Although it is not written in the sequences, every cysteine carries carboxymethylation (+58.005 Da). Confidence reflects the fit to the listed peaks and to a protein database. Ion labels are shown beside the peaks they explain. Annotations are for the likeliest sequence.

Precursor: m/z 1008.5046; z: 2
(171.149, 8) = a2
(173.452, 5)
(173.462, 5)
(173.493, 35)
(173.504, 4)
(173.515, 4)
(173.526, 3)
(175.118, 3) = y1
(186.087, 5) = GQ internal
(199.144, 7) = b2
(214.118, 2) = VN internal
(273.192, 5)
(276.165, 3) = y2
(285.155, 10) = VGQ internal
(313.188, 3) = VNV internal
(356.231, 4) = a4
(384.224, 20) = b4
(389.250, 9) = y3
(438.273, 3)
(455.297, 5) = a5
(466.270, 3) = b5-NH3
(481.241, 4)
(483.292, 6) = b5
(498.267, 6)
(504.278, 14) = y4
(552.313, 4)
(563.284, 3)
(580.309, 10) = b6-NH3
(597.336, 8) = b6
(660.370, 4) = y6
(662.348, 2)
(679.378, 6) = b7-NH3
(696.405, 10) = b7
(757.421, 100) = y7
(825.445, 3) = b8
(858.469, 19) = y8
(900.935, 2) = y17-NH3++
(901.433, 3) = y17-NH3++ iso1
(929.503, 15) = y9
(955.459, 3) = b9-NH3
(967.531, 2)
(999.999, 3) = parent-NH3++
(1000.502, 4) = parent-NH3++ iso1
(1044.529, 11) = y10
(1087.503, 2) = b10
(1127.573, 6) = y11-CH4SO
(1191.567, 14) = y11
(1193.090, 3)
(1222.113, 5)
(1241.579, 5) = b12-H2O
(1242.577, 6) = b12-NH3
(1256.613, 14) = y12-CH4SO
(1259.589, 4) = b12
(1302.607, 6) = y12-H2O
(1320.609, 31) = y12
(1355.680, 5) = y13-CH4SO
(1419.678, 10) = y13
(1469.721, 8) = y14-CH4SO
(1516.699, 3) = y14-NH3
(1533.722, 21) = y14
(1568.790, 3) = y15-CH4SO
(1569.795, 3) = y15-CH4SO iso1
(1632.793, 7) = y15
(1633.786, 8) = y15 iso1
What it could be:
1. VVGQVNVEM[+15.9949]DATPGVDLTR | almost certain, 99%
PTMs: oxidation on M9
Chemical formula: C84H142N24O31S
Monoisotopic mass: 2014.9994 Da
Error: -2.3 ppm
Bonds covered: 15 of 18
Order taken from the database: G3-Q4, G14-V15

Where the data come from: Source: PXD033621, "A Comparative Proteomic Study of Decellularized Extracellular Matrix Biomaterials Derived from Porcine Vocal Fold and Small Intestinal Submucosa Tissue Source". Biological source: Sus scrofa. Sample conditions: material: vocal fold; treatment: native (not decellularized). Proteolysis: trypsin. Note that the instrument was Orbitrap Fusion.